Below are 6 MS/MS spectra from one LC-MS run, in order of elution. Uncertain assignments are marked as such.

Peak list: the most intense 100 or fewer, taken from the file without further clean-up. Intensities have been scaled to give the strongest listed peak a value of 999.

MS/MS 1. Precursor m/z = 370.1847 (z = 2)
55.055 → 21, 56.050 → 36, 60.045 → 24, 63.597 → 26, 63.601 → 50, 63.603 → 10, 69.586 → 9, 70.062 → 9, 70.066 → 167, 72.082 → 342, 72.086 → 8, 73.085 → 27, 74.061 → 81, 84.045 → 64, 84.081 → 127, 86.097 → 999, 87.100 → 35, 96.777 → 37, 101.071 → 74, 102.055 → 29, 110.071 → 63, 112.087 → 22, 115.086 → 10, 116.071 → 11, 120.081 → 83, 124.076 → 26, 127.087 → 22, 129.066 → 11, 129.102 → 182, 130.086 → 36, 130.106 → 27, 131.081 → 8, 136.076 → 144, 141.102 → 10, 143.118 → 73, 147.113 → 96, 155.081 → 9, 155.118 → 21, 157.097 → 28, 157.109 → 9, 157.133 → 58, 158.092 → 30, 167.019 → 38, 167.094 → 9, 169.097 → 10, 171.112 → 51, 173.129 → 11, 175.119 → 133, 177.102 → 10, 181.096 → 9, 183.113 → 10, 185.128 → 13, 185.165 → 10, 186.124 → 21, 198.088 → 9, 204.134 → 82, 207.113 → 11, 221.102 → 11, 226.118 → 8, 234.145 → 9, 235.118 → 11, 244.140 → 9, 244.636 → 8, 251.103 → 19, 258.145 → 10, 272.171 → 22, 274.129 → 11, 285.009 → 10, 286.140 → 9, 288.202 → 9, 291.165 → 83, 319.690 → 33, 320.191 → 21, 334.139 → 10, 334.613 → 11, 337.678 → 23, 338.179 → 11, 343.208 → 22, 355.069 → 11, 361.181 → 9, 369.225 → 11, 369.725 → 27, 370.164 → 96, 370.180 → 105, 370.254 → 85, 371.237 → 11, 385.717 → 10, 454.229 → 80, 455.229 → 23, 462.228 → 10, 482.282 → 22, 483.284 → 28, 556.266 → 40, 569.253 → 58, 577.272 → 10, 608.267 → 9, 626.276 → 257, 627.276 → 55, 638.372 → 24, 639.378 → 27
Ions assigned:
147.113 → y1+ +K
204.134 → y2+ +G
291.165 → y3+ +S
454.229 → y4+ +Y
569.253 → y5+ +D
626.276 → y6+ +G
171.112 → b2+ +LG
286.140 → b3+ +D
129.102 → y1-H2O+
130.086 → y1-NH3+
186.124 → y2-H2O+
608.267 → y6-H2O+
143.118 → a2+
258.145 → a3+
361.181 → precursor-H2O++
251.103 → internal YS
60.045 → Imm-S
84.081 → Imm-K-NH3
86.097 → Imm-L/I
136.076 → Imm-Y
87.100 → Imm-L/I 13C
130.106 → y1-H2O+ 13C
455.229 → y4+ 13C
627.276 → y6+ 13C
Top hit: LGDYSGK
Estimated confidence: 99%

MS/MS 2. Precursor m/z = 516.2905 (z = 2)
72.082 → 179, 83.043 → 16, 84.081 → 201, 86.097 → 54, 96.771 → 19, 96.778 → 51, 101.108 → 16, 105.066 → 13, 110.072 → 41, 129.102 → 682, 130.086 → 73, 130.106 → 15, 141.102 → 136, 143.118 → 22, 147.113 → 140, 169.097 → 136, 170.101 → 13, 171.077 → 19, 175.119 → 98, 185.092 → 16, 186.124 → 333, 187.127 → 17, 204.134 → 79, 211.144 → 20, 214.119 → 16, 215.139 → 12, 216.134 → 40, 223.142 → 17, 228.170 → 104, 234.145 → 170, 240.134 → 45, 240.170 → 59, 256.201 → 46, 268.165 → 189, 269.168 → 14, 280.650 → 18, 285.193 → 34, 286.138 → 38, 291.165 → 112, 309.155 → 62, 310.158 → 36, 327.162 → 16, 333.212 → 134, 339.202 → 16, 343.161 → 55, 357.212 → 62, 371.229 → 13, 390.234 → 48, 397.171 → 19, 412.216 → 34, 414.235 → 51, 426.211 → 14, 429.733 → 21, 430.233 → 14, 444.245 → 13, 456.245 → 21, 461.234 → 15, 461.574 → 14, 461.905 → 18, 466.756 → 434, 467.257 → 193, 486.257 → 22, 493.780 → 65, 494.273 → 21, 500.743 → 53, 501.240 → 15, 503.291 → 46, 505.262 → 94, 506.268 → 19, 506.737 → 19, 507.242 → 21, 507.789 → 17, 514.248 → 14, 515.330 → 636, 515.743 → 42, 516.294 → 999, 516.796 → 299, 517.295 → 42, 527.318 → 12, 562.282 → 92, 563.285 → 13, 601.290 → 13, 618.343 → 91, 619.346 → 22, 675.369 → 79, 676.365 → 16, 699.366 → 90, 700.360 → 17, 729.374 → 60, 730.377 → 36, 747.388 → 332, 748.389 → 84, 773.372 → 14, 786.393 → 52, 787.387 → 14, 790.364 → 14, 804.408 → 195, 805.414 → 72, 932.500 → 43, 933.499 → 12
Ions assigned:
147.113 → y1+ +K
234.145 → y2+ +S
333.212 → y3+ +V
505.262 → y4+ +D[Carbamidomethyl]
562.282 → y5+ +G
675.369 → y6+ +L
804.408 → y7+ +E
932.500 → y8+ +K
466.756 → y8++
228.170 → b2+ +VK
357.212 → b3+ +E
527.318 → b5+ +LG
699.366 → b6+ +D[Carbamidomethyl]
129.102 → y1-H2O+
130.086 → y1-NH3+
216.134 → y2-H2O+
786.393 → y7-H2O+
787.387 → y7-NH3+
211.144 → b2-NH3+
339.202 → b3-H2O+
343.161 → internal LGD[Carbamidomethyl]
371.229 → internal KEL
72.082 → Imm-V
84.081 → Imm-K-NH3
86.097 → Imm-L/I
101.108 → Imm-K
130.106 → y1-H2O+ 13C
467.257 → y8++ 13C
506.268 → y4+ 13C
563.285 → y5+ 13C
805.414 → y7+ 13C
933.499 → y8+ 13C
Top hit: VKELGD[Carbamidomethyl]VSK
Estimated confidence: 65%
Runners-up: other (confidence 35%)

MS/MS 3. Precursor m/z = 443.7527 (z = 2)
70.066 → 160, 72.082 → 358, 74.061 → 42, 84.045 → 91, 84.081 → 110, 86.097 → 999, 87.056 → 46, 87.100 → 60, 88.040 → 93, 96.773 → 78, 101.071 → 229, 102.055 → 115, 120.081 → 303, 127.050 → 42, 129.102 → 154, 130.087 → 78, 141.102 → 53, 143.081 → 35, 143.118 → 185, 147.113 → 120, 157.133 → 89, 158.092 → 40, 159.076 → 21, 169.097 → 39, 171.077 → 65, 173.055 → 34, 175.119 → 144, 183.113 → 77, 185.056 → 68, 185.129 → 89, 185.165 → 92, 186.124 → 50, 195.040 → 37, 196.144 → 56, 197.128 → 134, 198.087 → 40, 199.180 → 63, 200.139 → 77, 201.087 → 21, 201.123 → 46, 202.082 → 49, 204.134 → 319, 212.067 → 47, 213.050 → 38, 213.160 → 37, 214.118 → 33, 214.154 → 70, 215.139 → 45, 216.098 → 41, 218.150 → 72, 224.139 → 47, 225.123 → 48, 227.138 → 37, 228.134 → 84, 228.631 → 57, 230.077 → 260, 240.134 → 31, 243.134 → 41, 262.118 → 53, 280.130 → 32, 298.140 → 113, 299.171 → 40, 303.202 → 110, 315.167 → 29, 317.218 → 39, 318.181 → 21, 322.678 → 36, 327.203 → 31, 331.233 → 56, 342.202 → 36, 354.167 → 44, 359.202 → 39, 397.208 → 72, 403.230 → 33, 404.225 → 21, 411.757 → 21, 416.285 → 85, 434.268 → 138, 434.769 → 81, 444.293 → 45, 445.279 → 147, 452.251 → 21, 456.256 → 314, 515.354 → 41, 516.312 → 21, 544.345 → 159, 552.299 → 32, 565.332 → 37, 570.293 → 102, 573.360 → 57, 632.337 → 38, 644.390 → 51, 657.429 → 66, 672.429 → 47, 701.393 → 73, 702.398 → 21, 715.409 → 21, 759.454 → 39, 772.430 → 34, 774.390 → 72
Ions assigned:
147.113 → y1+ +K
218.150 → y2+ +A
317.218 → y3+ +V
544.345 → y5+ +NL
657.429 → y6+ +L
173.055 → b1+ +[Carbamidomethyl]-D
230.077 → b2+ +G
570.293 → b5+ +LNL
129.102 → y1-H2O+
130.087 → y1-NH3+
200.139 → y2-H2O+
201.123 → y2-NH3+
212.067 → b2-H2O+
202.082 → a2+
315.167 → a3+
327.203 → internal NLV
72.082 → Imm-V
84.081 → Imm-K-NH3
86.097 → Imm-L/I
87.056 → Imm-N
88.040 → Imm-D
87.100 → Imm-L/I 13C
Top hit: [Carbamidomethyl]-DGLNLVAK
Estimated confidence: 70%
Runners-up: D[Carbamidomethyl]GLNLVAK (confidence 15%); other (confidence 15%)

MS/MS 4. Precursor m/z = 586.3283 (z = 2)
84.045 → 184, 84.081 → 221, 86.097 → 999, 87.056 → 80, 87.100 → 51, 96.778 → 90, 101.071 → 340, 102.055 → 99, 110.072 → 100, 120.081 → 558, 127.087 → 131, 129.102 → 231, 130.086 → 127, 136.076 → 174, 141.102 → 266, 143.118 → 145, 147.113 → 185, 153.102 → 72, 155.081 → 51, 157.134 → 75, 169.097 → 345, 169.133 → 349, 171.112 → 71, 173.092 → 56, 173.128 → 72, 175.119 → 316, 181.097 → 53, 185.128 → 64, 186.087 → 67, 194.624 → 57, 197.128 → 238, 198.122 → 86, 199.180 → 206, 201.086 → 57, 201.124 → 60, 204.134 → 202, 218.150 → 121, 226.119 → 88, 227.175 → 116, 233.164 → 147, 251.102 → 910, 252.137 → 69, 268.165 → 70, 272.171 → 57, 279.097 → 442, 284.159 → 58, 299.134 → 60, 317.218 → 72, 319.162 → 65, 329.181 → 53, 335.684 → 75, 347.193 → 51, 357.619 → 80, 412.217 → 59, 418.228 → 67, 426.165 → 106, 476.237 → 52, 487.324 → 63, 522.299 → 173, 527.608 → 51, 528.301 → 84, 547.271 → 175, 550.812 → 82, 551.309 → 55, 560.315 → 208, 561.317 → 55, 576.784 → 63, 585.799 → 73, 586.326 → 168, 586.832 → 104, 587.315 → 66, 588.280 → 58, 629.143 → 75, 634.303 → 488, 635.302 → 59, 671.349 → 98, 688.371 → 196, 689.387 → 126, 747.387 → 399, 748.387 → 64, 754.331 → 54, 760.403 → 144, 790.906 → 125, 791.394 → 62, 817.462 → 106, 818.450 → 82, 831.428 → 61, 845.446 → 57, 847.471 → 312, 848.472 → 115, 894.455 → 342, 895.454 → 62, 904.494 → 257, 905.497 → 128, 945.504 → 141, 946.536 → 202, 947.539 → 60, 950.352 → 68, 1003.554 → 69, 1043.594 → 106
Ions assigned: no ion series assigned
Top hit: unknown

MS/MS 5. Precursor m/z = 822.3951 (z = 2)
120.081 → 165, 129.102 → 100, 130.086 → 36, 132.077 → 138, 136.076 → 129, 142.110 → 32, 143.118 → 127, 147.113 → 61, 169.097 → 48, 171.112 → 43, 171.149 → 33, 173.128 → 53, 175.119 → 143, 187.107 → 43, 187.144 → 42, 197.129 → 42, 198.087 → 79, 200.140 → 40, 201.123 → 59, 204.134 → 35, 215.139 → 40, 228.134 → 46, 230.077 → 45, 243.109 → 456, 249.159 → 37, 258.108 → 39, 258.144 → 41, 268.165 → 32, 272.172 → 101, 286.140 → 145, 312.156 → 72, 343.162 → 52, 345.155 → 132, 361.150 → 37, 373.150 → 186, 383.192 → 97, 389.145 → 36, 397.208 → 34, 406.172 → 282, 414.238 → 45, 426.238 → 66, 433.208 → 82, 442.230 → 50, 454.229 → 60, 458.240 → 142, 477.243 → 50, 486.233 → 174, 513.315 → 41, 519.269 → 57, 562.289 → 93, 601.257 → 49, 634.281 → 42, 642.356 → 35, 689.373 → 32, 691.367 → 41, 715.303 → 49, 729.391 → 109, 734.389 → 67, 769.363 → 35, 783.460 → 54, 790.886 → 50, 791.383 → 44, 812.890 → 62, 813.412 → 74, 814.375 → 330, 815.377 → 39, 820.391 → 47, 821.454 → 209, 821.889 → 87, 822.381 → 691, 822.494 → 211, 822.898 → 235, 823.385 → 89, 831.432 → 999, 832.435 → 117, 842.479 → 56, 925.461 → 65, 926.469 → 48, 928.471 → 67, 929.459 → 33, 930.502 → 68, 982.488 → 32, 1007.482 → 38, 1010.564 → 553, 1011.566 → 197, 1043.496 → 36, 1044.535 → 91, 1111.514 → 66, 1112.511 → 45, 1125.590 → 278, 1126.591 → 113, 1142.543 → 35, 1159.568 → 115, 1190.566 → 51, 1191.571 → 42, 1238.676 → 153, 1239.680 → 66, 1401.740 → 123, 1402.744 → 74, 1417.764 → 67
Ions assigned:
175.119 → y1+ +R
734.389 → y6+
928.471 → y8+ +GH
1043.496 → y9+ +D
1190.566 → y10+ +F
197.129 → b2+ +[Delta:H(2)C(2)]-LG
312.156 → b3+ +D
383.192 → b4+ +A
454.229 → b5+ +A
634.281 → b12-NH3++
120.081 → Imm-F
1191.571 → y10+ 13C
Top hit: [Delta:H(2)C(2)]-LGDAAFDGHLNFNAR
Estimated confidence: 35%
Runners-up: other (confidence 65%)

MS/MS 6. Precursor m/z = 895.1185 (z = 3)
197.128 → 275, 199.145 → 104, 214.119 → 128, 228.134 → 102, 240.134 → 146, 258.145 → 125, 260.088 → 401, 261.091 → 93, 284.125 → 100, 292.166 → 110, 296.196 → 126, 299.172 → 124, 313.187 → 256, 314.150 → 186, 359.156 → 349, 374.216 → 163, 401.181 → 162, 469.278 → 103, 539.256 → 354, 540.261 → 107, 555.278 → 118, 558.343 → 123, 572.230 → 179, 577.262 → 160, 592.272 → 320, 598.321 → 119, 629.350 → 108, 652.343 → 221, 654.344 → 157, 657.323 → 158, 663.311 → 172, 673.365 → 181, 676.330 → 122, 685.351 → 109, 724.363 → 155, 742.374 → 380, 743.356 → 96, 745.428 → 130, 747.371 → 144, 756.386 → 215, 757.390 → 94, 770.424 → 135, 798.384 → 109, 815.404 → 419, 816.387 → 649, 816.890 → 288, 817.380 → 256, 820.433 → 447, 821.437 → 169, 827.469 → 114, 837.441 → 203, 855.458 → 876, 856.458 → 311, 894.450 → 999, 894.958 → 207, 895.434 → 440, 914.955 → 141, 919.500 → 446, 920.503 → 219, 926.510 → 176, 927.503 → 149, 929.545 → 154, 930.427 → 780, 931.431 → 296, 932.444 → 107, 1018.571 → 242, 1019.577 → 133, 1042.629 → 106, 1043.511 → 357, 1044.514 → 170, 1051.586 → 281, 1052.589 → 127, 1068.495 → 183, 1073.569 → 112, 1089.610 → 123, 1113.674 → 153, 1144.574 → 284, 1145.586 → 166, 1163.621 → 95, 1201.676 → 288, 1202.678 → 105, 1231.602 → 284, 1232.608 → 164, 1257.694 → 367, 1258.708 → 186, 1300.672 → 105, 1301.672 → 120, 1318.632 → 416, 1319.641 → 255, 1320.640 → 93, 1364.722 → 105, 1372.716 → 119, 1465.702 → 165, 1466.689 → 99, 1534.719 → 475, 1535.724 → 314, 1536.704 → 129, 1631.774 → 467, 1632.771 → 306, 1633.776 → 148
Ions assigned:
374.216 → y4+
558.343 → y6+ +AI
673.365 → y7+ +D
820.433 → y8+ +F
919.500 → y9+ +V
1018.571 → y10+ +V
1089.610 → y11+ +A
1257.694 → y13+ +PA
629.350 → y13++
1372.716 → y14+ +D
914.955 → y19++
260.088 → b2+ +[Carbamidomethyl]-SD
359.156 → b3+ +V
555.278 → b5+ +PV
654.344 → b6+ +V
261.091 → b2+ 13C
821.437 → y8+ 13C
920.503 → y9+ 13C
1019.577 → y10+ 13C
1258.708 → y13+ 13C
Top hit: [Carbamidomethyl]-SDVPVVSNPSSNADPAAVVFDAIGAAR
Estimated confidence: 70%
Runners-up: other (confidence 30%)

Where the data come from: The sample: organism: Synechococcus; treatment: cyanophage infection. The digestion used trypsin. The mass spectrometer used was Q Exactive, with HCD as the fragmentation method.